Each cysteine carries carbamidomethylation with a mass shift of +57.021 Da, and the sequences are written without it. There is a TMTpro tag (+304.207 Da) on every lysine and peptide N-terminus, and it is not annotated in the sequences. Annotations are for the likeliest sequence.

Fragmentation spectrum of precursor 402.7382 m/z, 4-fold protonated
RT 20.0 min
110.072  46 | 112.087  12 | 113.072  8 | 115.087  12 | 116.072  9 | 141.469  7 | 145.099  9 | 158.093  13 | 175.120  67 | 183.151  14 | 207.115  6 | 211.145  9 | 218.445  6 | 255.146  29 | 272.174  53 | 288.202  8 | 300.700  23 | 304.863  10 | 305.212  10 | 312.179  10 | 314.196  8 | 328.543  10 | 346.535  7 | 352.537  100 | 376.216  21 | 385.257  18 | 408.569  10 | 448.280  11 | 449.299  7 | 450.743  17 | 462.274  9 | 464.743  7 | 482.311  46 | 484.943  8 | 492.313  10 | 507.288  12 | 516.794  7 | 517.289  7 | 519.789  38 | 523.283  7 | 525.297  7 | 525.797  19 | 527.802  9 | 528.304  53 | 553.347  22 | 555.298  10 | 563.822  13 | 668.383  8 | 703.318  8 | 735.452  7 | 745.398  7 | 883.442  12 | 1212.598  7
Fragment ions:
  175.12 y1
  272.17 y2
  385.26 y3
  482.31 y4
  553.35 y5
  668.38 y6
  314.20 b5^3
  528.30 b6^2
  352.54 b6^3
  563.82 b7^2
  376.22 b7^3
  408.57 b8^3
  158.09 y1-NH3
  255.15 y2-NH3
  300.70 b2-NH3^2
  462.27 b5-NH3^2
  519.79 b6-NH3^2
  555.30 b7-NH3^2
  183.15 int PL-CO
  211.15 int PL
  112.09 imm. R-NH3
First choice: RRPPEDAPLPR
Reliability: probable, 95%
Theoretical neutral mass: 1606.9228 Da; Precursor mass error: +0.5 ppm; Bonds covered: 6 of 10; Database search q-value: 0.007; Taxon: Mus musculus; Neutral mass: 1606.924 Da; Stretches of unproven order: R1-E5

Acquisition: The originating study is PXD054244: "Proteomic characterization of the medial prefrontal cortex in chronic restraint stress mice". The sample was prepared from Mus musculus. The sample: material: medial prefrontal cortex. Protease: trypsin. The experiment used Orbitrap Fusion Lumos as its mass spectrometer.